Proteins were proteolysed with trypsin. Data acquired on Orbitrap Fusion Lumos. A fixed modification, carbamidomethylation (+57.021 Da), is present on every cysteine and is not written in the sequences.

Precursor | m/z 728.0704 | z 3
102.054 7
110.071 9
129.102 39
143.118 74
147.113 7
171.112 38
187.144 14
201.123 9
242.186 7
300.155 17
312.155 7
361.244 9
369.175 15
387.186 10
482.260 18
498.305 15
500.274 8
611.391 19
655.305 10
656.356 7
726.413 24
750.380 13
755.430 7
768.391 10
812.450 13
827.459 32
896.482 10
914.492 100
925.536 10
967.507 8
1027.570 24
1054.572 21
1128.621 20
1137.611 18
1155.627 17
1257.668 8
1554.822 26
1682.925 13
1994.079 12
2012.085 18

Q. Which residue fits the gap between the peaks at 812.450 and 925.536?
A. Gap of 113.086 observed, consistent with residue mass 113.084 for leucine or isoleucine (L/I).

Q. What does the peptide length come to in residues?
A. 20 residues in total.

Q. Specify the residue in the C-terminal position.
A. K (lysine).

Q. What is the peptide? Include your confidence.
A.
- AVESLKPSIETLSTDLHTIK | 0.99

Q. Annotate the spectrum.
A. [(914.492, "y8"), (143.118, "a2"), (129.102, "y1-H2O"), (171.112, "b2"), (827.459, "y7"), (1554.822, "y14"), (726.413, "y6"), (1027.570, "y9"), (1054.572, "b10"), (1128.621, "y10"), (611.391, "y5"), (482.260, "b5-H2O"), (1137.611, "b11-H2O"), (2012.085, "y18"), (1155.627, "b11"), (300.155, "b3"), (369.175, "b4-H2O"), (498.305, "y4"), (812.450, "b8"), (1682.925, "y15"), (1994.079, "y18-H2O"), (896.482, "y8-H2O"), (387.186, "b4"), (925.536, "b9"), (361.244, "y3"), (201.123, "int(SL)"), (110.071, "immonium H"), (1257.668, "y11"), (500.274, "b5"), (147.113, "y1"), (102.054, "immonium E"), (242.186, "y2-H2O")]

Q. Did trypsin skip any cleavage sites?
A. No site was missed.

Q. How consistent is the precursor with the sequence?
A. With a calculated m/z of 728.0704, the error comes to 0.0 ppm.

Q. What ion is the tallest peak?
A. m/z 914.492 is labelled y8, which refers to the last 8 residues (STDLHTIK), charge 1+.